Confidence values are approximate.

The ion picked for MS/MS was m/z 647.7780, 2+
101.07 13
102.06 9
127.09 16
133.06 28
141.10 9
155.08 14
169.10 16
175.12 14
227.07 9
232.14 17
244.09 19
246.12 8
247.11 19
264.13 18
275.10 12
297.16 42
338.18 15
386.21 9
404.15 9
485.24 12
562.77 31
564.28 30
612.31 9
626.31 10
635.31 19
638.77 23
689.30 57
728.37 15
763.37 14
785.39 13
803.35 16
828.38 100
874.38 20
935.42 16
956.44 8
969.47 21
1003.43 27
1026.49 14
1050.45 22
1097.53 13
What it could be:
  QYEANPAC(+57.02)EGR 99%
Calculated monoisotopic mass: 1293.5408 Da
Explained intensity: 30%
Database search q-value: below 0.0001
From protein: Ras-specific guanine nucleotide-releasing factor 2 (RASGRF2, O14827)
Protein positions: 365-375
Species: Homo sapiens
Neutral mass: 1293.541 Da
Stretches of unproven order: Q1-Y2, P6-E9
Assignments:
101.07 13 a1
102.06 9 Imm-E
127.09 16 ?
133.06 28 ?
141.10 9 ?
155.08 14 ?
169.10 16 ?
175.12 14 y1
227.07 9 ?
232.14 17 y2
244.09 19 ?
246.12 8 ?
247.11 19 ?
264.13 18 a2
275.10 12 b2-NH3
297.16 42 ?
338.18 15 ?
386.21 9 ?
404.15 9 b3-NH3
485.24 12 ?
562.77 31 ?
564.28 30 ?
612.31 9 ?
626.31 10 ?
635.31 19 ?
638.77 23 precursor-H2O++
689.30 57 y6
728.37 15 ?
763.37 14 ?
785.39 13 ?
803.35 16 y7
828.38 100 ?
874.38 20 y8
935.42 16 ?
956.44 8 ?
969.47 21 ?
1003.43 27 y9
1026.49 14 ?
1050.45 22 ?
1097.53 13 ?

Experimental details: Material from Homo sapiens was analysed. The sample: material: brain; extract: sarkosyl-insoluble fraction; clinical group: Parkinson's disease; method: label-free LC-MS/MS, Q Exactive Plus. Digestion protease: trypsin. For these spectra the fragmentation method was HCD.